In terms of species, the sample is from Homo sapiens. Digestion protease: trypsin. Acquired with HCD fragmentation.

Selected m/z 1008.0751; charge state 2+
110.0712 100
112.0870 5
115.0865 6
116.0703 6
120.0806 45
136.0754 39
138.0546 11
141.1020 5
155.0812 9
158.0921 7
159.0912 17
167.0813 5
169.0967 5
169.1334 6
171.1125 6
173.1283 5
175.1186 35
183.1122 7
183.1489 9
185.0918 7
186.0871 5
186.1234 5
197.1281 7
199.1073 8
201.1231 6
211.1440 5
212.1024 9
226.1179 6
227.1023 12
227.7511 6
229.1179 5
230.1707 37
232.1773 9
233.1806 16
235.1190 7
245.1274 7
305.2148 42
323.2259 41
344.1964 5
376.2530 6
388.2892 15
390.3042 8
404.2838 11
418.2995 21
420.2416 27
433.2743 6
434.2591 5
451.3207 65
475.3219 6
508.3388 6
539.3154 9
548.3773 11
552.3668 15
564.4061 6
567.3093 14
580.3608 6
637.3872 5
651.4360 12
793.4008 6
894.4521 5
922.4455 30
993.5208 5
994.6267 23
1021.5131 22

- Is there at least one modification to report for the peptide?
  Yes, it has a TMTpro tag on the N-terminus and a TMTpro tag on K12.

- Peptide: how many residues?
  12 residues in total.

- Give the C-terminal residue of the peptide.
  Lysine, symbol K.

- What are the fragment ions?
  y1 451.3207
y2 552.3668
y3 651.4360
y6 994.6267
b1 420.2416
b2 567.3093
b4 793.4008
b5 922.4455
b6 1021.5131
a2 539.3154
a5 894.4521
a6 993.5208
internal VPF 344.1964
immonium F 120.0806
whole tag 305.2148

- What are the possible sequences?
  [+304.2071]-DFPEEVPFVVTK[+304.2071]
Certainty: 99%